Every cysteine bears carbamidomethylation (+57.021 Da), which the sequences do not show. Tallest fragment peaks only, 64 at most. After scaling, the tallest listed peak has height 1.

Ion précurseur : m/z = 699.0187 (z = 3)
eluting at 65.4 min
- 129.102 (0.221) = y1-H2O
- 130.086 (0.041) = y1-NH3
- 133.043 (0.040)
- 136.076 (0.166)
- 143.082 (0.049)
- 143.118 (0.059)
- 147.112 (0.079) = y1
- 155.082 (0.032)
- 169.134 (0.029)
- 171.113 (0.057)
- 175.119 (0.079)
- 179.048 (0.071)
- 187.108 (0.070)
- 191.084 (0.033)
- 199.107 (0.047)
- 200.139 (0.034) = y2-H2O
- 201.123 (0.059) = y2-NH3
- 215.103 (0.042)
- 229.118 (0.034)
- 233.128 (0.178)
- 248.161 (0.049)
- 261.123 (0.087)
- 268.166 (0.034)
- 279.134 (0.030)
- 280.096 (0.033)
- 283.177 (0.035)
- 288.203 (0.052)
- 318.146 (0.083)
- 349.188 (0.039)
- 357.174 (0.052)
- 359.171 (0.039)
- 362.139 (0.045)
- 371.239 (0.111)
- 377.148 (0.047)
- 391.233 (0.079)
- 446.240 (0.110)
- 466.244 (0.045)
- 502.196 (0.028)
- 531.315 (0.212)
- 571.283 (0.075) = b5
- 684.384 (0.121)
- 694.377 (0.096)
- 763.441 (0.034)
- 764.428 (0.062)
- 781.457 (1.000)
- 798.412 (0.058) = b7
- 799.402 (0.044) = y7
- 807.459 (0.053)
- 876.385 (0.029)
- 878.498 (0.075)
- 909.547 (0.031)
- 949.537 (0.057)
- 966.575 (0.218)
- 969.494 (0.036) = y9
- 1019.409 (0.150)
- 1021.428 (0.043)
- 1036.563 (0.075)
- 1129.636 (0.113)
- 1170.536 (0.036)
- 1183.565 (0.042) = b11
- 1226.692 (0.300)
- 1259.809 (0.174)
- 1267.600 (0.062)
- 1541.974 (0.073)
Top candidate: DRVEAINQAEGIVHDTEAK (0.90)
Mods: none | Formula: C87H143N27O33 | Theoretical neutral mass: 2094.0342 Da | Error: +0.1 ppm | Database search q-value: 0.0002 | Order not shown by the fragments: D1-A5, I6-N7, Q8-E10, V13-A18
Probably mixed in: GIPYGKPPLGELR, 2+, precursor 698.90. Ions: b2 at 171.113, y1 at 175.119, b3 at 268.166, y2 at 288.203, y7 at 781.457, y8 at 909.547, y9 at 966.575, y10 at 1129.636, y11 at 1226.692

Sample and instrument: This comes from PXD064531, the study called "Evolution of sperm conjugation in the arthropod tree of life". Experimental condition: organism: Cuerna striata; material: spermatostyles (pooled from several males); extract: SDS-PAGE gel slice, in-gel tryptic digest; fraction: gel slice 2. Digestion: trypsin. Instrument: Orbitrap Fusion Lumos.